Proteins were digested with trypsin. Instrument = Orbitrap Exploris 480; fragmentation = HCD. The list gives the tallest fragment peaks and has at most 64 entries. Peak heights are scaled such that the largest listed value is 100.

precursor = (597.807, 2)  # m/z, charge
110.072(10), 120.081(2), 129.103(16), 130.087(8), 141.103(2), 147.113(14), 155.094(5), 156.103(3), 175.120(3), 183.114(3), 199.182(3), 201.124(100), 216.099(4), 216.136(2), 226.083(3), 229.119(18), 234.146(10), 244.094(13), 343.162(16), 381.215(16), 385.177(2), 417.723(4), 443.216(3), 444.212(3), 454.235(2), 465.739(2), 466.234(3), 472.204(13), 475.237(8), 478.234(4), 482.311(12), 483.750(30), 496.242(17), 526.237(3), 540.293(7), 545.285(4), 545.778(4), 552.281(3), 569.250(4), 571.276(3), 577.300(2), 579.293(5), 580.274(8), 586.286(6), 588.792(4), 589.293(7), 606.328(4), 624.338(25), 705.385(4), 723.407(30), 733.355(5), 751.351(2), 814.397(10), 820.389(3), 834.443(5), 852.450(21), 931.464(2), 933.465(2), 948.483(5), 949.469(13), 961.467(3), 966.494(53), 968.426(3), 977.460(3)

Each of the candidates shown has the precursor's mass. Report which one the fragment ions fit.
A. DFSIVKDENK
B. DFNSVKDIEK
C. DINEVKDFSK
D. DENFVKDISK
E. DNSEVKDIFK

Candidate C. The number of matched b and y ions is 2 for A, 2 for B, 16 for C, 5 for D and 2 for E.

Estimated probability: 0.99
What each peak is: 147.113 = y1 +K | 234.146 = y2 +S | 381.215 = y3 +F | 496.242 = y4 +D | 624.338 = y5 +K | 723.407 = y6 +V | 852.450 = y7 +E | 966.494 = y8 +N | 483.750 = y8^2 | 540.293 = y9^2 +I | 229.119 = b2 +DI | 343.162 = b3 +N | 472.204 = b4 +E | 571.276 = b5 +V | 814.397 = b7 +KD | 961.467 = b8 +F | 129.103 = y1-H2O | 130.087 = y1-NH3 | 216.136 = y2-H2O | 478.234 = y4-H2O | 606.328 = y5-H2O | 834.443 = y7-H2O | 417.723 = y7-H2O^2 | 948.483 = y8-H2O | 949.469 = y8-NH3 | 475.237 = y8-NH3^2 | 201.124 = a2 | 444.212 = a4 | 589.293 = p-NH3^2 | 216.099 = int(NE-CO) | 226.083 = int(NE-H2O) | 244.094 = int(NE) | 120.081 = imm(F)